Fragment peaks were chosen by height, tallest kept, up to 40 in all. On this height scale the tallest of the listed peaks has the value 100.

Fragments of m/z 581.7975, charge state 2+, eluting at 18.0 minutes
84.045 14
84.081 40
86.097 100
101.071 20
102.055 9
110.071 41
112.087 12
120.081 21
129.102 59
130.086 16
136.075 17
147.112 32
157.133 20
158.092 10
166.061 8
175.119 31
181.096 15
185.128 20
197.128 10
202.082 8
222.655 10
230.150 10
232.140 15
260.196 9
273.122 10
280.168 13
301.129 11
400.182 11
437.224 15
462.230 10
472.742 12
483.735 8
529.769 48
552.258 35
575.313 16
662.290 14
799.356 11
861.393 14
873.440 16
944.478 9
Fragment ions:
175.119	y1
232.140	y2
462.230	y4
575.313	y5
185.128	b2
158.092	y1-NH3
157.133	a2
84.045	imm E-H2O
86.097	imm L/I
101.071	imm Q
102.055	imm E
112.087	imm R-NH3
Likeliest peptide: IASQM(cam)ITEGR (25%); (cam)-IASQMITEGR (10%); another sequence or form (65%)
The fragments leave the site open.
Measured neutral mass: 1161.580 Da

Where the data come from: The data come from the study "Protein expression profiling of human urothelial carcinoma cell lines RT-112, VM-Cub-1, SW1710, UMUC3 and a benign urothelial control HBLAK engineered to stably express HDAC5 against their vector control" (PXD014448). The sample was prepared from Homo sapiens. Recorded for this sample: strain: UM-UC-3; material: cultured cells; genotype: HDAC5 overexpression (lentiviral); health: urothelial carcinoma; medium: DMEM GlutaMAX with 10% fetal calf serum. Digested with trypsin. Spectra were recorded on Q Exactive using HCD fragmentation.